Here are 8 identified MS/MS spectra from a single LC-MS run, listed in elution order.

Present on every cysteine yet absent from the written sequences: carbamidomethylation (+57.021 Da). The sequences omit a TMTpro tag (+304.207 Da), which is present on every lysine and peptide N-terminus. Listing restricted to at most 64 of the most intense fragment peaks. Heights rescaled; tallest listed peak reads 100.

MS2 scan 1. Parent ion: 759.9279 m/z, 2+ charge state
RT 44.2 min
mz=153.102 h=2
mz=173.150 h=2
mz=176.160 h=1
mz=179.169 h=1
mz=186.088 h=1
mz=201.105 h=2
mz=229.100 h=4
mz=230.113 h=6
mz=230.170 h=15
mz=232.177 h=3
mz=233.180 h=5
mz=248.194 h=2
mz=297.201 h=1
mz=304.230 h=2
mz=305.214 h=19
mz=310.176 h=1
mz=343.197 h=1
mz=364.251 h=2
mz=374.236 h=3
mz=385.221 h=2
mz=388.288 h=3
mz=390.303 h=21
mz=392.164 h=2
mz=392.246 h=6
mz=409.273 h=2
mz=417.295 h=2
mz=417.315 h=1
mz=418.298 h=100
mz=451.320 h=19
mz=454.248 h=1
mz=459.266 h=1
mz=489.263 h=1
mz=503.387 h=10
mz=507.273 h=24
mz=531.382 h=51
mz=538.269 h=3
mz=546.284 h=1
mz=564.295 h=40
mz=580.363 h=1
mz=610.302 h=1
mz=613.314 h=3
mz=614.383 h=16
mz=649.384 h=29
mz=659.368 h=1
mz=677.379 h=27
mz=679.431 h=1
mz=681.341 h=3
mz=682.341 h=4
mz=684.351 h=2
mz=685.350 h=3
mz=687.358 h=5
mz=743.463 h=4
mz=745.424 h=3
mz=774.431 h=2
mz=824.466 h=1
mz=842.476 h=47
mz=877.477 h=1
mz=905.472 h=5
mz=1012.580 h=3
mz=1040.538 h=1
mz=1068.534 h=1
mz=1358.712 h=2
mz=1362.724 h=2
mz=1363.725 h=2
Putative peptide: SDGIPMYK
Assignment confidence: 99%
Theoretical neutral mass: 1517.8409 Da
Labelled peaks:
842.476	y4
564.295	b3
649.384	a4
677.379	b4
507.273	b2
305.214	cleaved tag
451.320	y1
614.383	y2
392.246	b1
905.472	b6
745.424	y3
1012.580	y6
392.164	internal-PMY
774.431	b5
364.251	a1
659.368	b4-18
489.263	b2-18
546.284	b3-18
1068.534	b7
877.477	a6
1040.538	a7
824.466	y4-18

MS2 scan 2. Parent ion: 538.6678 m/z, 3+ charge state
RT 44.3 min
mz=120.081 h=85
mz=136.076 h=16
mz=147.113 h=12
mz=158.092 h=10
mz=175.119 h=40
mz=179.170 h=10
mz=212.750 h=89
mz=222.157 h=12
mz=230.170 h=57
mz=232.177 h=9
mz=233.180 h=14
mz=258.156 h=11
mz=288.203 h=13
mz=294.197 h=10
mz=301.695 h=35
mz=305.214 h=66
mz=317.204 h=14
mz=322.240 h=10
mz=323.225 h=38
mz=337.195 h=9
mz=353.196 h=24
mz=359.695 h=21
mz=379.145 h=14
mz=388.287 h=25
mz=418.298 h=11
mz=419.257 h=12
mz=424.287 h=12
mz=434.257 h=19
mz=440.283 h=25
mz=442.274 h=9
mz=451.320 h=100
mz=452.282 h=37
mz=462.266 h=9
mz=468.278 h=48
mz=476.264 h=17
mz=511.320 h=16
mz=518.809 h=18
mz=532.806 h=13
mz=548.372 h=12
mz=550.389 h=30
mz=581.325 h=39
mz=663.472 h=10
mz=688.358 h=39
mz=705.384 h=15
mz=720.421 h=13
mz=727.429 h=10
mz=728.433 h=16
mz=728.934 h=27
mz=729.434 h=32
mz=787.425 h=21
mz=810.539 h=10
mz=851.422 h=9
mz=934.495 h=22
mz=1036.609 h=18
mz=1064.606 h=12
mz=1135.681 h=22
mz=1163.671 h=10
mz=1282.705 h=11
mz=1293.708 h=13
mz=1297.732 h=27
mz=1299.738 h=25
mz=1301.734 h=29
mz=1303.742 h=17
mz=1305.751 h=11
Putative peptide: ERDVFLVK
Assignment confidence: 85%
Other possibilities: other [15%]
Theoretical neutral mass: 1612.9798 Da
Protein: ASH2 like histone lysine methyltransferase complex subunit (Ash2l, A0A0G2JT90)
Labelled peaks:
451.320	y1
120.081	imm. F
305.214	cleaved tag
688.358	b3-17
550.389	y2
353.196	b3^2
1135.681	a7
934.495	b5-17
787.425	b4-17
434.257	b1
1036.609	a6
476.264	b5^2
705.384	b3
532.806	b6^2
1064.606	b6
1163.671	b7
810.539	y4
663.472	y3

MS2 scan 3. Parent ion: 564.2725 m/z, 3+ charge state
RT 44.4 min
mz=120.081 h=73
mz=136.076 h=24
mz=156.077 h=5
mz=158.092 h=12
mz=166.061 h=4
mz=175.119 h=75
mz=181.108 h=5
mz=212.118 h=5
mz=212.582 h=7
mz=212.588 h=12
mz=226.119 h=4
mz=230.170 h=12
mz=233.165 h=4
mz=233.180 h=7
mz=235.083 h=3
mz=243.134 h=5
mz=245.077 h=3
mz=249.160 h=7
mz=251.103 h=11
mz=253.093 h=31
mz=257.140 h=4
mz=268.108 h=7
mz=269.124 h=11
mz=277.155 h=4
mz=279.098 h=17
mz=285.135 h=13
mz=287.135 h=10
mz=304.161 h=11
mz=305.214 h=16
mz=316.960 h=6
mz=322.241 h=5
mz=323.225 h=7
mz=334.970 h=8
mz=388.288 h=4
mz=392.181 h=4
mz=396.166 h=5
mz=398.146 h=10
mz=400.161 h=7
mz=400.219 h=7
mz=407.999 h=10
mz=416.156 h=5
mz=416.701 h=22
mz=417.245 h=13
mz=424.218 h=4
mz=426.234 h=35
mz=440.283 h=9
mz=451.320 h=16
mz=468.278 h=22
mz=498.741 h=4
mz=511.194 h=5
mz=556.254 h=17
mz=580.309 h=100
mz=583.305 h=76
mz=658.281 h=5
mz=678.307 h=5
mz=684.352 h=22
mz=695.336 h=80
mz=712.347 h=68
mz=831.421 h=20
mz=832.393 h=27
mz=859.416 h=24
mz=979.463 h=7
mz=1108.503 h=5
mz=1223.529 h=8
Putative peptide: YDEFHDYLER
Assignment confidence: 99%
Theoretical neutral mass: 1689.7959 Da
Labelled peaks:
580.309	y4
695.336	y5
583.305	b2
175.119	y1
120.081	imm. F
712.347	b3
253.093	internal-HD
832.393	y6
859.416	b4
136.076	imm. Y
468.278	b1
416.701	y6^2
684.352	a3
831.421	a4
556.254	b6^2
279.098	internal-DY
305.214	cleaved tag
417.245	y3
285.135	internal-FH
158.092	y1-17
304.161	y2
251.103	internal-DY-28
287.135	y2-17
440.283	a1
1223.529	y9
249.160	internal-YL-28
400.219	y3-17
979.463	y7
400.161	internal-FHD
678.307	y5-17
416.156	internal-HDY
1108.503	y8
243.134	internal-LE
257.140	internal-FH-28
498.741	b5^2
392.181	internal-DYL
277.155	internal-YL
245.077	internal-DE

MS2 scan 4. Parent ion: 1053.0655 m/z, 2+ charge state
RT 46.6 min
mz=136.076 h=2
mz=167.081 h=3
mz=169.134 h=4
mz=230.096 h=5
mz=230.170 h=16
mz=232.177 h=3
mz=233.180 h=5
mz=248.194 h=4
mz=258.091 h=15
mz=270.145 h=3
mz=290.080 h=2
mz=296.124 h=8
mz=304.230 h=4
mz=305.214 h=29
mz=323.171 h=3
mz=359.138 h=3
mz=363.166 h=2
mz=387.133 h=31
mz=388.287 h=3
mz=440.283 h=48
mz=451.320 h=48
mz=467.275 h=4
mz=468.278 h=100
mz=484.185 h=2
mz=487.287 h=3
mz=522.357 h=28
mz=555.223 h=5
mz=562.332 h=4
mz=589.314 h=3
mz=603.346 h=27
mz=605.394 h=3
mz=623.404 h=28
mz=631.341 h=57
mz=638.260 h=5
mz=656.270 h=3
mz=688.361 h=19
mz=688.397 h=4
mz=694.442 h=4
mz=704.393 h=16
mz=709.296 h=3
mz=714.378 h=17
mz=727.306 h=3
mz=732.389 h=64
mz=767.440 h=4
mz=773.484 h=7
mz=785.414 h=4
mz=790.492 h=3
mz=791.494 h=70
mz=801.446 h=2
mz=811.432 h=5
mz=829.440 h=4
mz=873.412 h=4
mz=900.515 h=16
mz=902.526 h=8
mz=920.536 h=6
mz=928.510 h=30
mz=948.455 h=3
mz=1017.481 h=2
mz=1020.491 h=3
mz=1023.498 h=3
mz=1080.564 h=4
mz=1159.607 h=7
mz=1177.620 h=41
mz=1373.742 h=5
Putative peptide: YYTPVPCEPATAK
Assignment confidence: 99%
Theoretical neutral mass: 2104.1160 Da
Protein: Signal transducer and activator of transcription (Stat5b, A0A0G2JSR4)
Labelled peaks:
468.278	b1
791.494	y5
732.389	b3
631.341	b2
451.320	y1
440.283	a1
1177.620	y8
387.133	internal-PCE
928.510	b5
305.214	cleaved tag
522.357	y2
623.404	y3
603.346	a2
714.378	b3-18
704.393	a3
900.515	a5
258.091	internal-PC
902.526	y6-18
1159.607	y8-18
773.484	y5-18
920.536	y6
1373.742	y10
555.223	internal-PCEPA
811.432	b4-18
230.096	internal-PC-28
694.442	y4
829.440	b4
1080.564	y7
605.394	y3-18
656.270	internal-PCEPAT
589.314	y8^2
270.145	internal-PAT
801.446	a4
290.080	internal-CE
136.076	imm. Y
484.185	internal-PCEP

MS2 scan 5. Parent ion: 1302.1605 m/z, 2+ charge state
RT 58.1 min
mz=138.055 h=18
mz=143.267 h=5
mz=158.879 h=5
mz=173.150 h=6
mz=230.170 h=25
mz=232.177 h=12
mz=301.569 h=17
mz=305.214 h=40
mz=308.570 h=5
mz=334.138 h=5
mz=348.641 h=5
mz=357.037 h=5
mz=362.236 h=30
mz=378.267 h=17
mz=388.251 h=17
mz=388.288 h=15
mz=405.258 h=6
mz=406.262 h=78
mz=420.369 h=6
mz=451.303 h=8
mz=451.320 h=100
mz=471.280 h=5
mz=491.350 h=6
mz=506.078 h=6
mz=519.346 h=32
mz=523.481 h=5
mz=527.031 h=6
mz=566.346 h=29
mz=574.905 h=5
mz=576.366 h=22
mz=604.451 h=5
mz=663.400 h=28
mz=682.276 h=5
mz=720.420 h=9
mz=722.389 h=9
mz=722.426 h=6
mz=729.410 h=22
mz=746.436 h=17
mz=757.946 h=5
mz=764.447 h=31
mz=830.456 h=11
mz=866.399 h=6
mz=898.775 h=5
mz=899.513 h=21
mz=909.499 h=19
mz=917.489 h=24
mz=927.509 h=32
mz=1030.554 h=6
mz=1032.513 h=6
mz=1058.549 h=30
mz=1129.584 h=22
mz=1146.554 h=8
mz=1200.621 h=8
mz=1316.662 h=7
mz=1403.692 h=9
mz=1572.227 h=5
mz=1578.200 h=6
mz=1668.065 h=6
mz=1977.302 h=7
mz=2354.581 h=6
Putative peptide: TIGSTYMAASGLNDSTYDK
Assignment confidence: 99%
Theoretical neutral mass: 2602.3082 Da
Protein: Adenylate cyclase type 5 (Adcy5, Q04400)
Labelled peaks:
451.320	y1
406.262	b1
305.214	cleaved tag
927.509	b6
519.346	b2
764.447	b5
1058.549	b7
566.346	y2
663.400	b4
917.489	y5
1129.584	b8
729.410	y3
576.366	b3
899.513	a6
909.499	b6-18
746.436	b5-18
378.267	a1
830.456	y4
1403.692	y10
1146.554	y7
1200.621	b9
1316.662	y9
1030.554	a7
1032.513	y6
491.350	a2

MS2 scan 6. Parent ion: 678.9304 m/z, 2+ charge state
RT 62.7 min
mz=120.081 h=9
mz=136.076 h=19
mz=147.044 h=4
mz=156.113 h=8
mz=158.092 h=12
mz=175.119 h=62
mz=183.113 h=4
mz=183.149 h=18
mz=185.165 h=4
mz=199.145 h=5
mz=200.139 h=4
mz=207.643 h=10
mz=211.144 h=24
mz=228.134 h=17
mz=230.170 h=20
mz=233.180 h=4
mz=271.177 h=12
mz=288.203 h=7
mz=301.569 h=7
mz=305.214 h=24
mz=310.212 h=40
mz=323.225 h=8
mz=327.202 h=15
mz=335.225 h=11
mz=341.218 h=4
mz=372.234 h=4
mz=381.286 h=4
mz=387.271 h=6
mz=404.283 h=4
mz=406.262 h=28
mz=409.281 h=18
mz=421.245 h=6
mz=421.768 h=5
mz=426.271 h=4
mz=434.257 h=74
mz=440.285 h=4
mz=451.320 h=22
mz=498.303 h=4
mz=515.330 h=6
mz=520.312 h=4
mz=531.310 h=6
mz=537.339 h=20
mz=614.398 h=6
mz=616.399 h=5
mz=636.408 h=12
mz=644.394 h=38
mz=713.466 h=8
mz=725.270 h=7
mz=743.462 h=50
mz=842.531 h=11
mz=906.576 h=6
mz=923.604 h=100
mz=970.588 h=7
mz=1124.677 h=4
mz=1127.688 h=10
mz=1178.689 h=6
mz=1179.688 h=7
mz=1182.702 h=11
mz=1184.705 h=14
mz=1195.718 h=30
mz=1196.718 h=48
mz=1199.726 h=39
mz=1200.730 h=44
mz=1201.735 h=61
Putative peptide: EPIVVQVLR
Assignment confidence: 99%
Theoretical neutral mass: 1355.8461 Da
Labelled peaks:
923.604	y8
434.257	b1
175.119	y1
743.462	b4
310.212	internal-PIV
644.394	b3
406.262	a1
305.214	cleaved tag
211.144	internal-PI
537.339	internal-PIVVQ
409.281	internal-PIVV
183.149	internal-PI-28
228.134	internal-VQ
327.202	internal-VVQ
158.092	y1-17
636.408	internal-PIVVQV
271.177	y2-17
842.531	b5
713.466	y6
970.588	b6
288.203	y2
387.271	y3
531.310	b2
515.330	y4
614.398	y5
906.576	y8-17
616.399	a3
199.145	internal-VV
426.271	internal-VVQV
498.303	y4-17
341.218	internal-QVL
440.285	internal-IVVQ
200.139	internal-VQ-28

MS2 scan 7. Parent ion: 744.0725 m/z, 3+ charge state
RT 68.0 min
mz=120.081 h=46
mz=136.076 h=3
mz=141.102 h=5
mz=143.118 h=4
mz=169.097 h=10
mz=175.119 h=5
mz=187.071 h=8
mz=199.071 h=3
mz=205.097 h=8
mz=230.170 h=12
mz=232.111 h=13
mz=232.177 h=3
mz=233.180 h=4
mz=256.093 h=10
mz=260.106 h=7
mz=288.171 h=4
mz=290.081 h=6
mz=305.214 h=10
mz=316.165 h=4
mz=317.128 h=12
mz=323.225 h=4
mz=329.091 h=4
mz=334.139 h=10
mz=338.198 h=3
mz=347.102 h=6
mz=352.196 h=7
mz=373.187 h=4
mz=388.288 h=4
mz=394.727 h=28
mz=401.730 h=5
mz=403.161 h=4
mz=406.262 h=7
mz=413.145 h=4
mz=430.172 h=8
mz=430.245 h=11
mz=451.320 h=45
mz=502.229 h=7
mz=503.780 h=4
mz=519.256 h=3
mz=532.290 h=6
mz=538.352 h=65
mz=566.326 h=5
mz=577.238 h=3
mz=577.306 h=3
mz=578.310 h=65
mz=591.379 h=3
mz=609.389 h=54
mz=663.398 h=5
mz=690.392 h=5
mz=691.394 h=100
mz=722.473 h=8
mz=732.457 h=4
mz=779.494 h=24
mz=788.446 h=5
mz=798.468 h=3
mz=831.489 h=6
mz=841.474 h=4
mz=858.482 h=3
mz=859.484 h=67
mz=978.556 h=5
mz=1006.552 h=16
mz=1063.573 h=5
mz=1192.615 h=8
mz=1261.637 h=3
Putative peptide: TGDLPAFGECVGIASK
Assignment confidence: 99%
Theoretical neutral mass: 2229.1960 Da
Labelled peaks:
691.394	b4
859.484	b6
578.310	b3
538.352	y2
609.389	y3
120.081	imm. F
451.320	y1
779.494	y5
1006.552	b7
232.111	internal-CV-28
317.128	internal-CVG
169.097	internal-PA
305.214	cleaved tag
334.139	internal-FGE
1192.615	b9
205.097	internal-FG
187.071	internal-GE
722.473	y4
260.106	internal-CV
406.262	b1
502.229	internal-PAFGE
347.102	internal-GEC
831.489	a6
290.081	internal-EC
141.102	internal-PA-28
663.398	a4
978.556	a7
788.446	b5
1063.573	b8
316.165	internal-PAF
373.187	internal-PAFG
841.474	b6-18
329.091	internal-GEC-18
591.379	y3-18

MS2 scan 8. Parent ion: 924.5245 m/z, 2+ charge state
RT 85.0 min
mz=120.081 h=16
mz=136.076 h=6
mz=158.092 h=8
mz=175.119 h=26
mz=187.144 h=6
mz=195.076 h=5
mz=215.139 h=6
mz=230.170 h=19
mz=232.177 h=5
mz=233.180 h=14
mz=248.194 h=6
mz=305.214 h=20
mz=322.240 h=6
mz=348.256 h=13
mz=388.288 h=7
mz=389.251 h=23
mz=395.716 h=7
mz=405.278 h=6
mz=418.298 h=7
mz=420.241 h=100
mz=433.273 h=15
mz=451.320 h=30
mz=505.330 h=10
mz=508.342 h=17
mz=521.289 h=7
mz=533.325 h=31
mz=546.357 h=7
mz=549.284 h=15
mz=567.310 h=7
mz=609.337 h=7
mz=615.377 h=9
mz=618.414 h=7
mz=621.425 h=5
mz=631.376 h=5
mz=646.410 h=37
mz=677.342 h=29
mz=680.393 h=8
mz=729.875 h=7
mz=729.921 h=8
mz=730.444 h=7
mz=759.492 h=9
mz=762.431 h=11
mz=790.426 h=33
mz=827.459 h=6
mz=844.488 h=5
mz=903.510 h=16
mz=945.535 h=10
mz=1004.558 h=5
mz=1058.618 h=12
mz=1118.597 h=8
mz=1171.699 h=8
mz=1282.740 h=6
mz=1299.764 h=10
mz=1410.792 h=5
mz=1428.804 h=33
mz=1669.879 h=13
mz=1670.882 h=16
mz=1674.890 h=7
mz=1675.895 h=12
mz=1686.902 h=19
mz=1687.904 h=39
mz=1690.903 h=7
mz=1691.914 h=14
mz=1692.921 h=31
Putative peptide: DEQLLTNVLETLR
Assignment confidence: 99%
Theoretical neutral mass: 1847.0325 Da
Protein: Cleavage and polyadenylation specificity factor subunit 2 (Cpsf2, A0A0G2KA08)
Labelled peaks:
420.241	b1
1428.804	y12
790.426	b4
677.342	b3
175.119	y1
389.251	y3
305.214	cleaved tag
903.510	b5
549.284	b2
1058.618	y9
762.431	a4
1299.764	y11
945.535	y8
158.092	y1-17
1171.699	y10
1118.597	b7
730.444	y6
521.289	a2
215.139	internal-LT
1282.740	y11-17
827.459	y7-17
187.144	internal-LT-28
844.488	y7
631.376	y5
1410.792	y12-18
1004.558	b6

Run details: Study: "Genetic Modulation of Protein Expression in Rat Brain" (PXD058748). Species: Rattus norvegicus. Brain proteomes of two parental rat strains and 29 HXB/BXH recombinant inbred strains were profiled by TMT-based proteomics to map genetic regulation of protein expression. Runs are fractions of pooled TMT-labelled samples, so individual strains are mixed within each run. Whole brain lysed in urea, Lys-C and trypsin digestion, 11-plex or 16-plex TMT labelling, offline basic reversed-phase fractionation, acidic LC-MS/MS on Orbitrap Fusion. Conditions of this sample: material: whole brain. Protein digestion was performed with trypsin. Fragmentation by HCD; spectra measured on Orbitrap Fusion.